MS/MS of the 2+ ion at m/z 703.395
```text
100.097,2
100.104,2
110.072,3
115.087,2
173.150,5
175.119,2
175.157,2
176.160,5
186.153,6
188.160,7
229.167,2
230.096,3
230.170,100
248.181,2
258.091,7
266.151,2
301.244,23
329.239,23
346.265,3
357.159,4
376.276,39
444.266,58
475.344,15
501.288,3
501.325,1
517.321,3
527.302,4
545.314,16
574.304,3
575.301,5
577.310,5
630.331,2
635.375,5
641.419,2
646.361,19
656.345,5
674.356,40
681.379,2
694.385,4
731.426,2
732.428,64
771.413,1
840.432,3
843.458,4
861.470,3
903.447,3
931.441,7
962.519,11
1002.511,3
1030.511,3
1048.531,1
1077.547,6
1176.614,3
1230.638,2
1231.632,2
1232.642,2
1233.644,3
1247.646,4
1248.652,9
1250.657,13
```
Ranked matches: {"(tmt)-VN(deam)TEPC(cam)VK(tmt)": "firm"}
Modified residues: a TMT 6/10/11-plex tag on the N-terminus, deamidation on N2, carbamidomethylation on C6 and a TMT 6/10/11-plex tag on K8; Formula: C55[13C]8H106N12[15N]2O19S; Bonds covered: 7 of 7; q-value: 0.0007; Protein: Titin (Ttn, A2ASS6); Residues: 30092-30099; Species: Mus musculus; Stretches of unproven order: none
Explained peaks: 376.28 y1 | 475.34 y2 | 635.38 y3 | 732.43 y4 | 861.47 y5 | 962.52 y6 | 1077.55 y7 | 329.24 b1 | 444.27 b2 | 545.31 b3 | 674.36 b4 | 771.41 b5 | 931.44 b6 | 1030.51 b7 | 843.46 y5-18 | 527.30 b3-18 | 656.35 b4-18 | 301.24 a1 | 517.32 a3 | 646.36 a4 | 903.45 a6 | 1002.51 a7 | 694.39 parent-18^2 | 230.10 int(PC(cam)-28) | 258.09 int(PC(cam)) | 357.16 int(PC(cam)V) | 230.17 intact tag

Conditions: The sample analysed here came from Mus musculus. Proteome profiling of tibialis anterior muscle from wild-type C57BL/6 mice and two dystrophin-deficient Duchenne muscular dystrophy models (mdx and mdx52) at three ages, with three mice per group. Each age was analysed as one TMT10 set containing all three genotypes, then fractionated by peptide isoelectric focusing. Sample details: strain: C57BL/6 background; material: tibialis anterior muscle; health: mixed: healthy and Duchenne muscular dystrophy models; time: 16 weeks of age; multiplexed genotypes: wild type, mdx, mdx52 (3 mice each); fraction: IEF fraction 41. Cleaved with trypsin. Peptides were fragmented with HCD and the spectra were recorded on Q Exactive.